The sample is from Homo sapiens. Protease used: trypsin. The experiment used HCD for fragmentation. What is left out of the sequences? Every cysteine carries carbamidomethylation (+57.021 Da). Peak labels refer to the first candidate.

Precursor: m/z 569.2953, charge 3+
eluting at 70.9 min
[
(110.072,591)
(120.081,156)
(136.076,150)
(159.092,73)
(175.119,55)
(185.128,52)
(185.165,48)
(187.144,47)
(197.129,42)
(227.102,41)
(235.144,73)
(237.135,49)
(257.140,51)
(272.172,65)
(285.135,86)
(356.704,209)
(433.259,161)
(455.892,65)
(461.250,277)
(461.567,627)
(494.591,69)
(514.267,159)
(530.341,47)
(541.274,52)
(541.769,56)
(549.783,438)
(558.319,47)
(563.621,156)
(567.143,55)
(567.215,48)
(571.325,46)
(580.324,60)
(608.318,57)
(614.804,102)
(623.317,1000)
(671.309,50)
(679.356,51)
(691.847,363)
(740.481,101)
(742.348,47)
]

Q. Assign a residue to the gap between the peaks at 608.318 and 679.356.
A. Observed difference: 71.038. Matching residue: alanine (A). Residue mass: 71.037.

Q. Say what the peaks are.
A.
110.072  imm(H)
120.081  imm(F)
159.092  imm(W)
175.119  y1
197.129  a2
237.135  internal-VH
257.140  internal-HF-CO
272.172  y2
285.135  internal-HF
356.704  y5 2+
433.259  a4
461.250  b4
461.567  y10 3+
494.591  y11 3+
514.267  y7 2+
541.274  y8-NH3 2+
549.783  y8 2+
558.319  y4-NH3
563.621  precursor-NH3 3+
580.324  a5
608.318  b5
614.804  y9-NH3 2+
623.317  y9 2+
679.356  b6
691.847  y10 2+

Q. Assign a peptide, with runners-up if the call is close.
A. (pyro)-QLVHFAWEHFRPR
Est. probability: 0.99